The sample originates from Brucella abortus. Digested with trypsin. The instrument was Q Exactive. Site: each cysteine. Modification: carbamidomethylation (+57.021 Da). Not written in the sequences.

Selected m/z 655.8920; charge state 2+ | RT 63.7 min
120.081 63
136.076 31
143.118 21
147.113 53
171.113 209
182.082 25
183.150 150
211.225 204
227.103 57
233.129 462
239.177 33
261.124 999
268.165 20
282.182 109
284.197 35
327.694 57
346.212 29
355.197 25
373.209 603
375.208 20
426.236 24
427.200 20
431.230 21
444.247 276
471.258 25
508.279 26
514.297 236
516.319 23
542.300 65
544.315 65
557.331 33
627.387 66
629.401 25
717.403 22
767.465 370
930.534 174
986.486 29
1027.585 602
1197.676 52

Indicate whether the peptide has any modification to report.
Nope.

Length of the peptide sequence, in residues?
12 residues long.

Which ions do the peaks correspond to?
- y1, 147.113
- y3, 373.209
- y4, 444.247
- y5, 557.331
- y6 2+, 327.694
- y7, 767.465
- y8, 930.534
- y9, 1027.585
- y9 2+, 514.297
- b2, 171.113
- b3, 284.197
- b5, 544.315
- y3-H2O, 355.197
- y4-H2O, 426.236
- a2, 143.118
- a5, 516.319
- internal-PE, 227.103
- internal-PY-CO, 233.129
- internal-PY, 261.124
- internal-GLP, 268.165
- internal-PIA, 282.182
- internal-GLPY, 431.230
- internal-PYIP, 471.258
- internal-PIAPE, 508.279
- Imm-Y, 136.076

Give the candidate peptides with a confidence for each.
IGLPYIPIAPEK [high, 99%]

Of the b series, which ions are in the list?
b2, b3 and b5.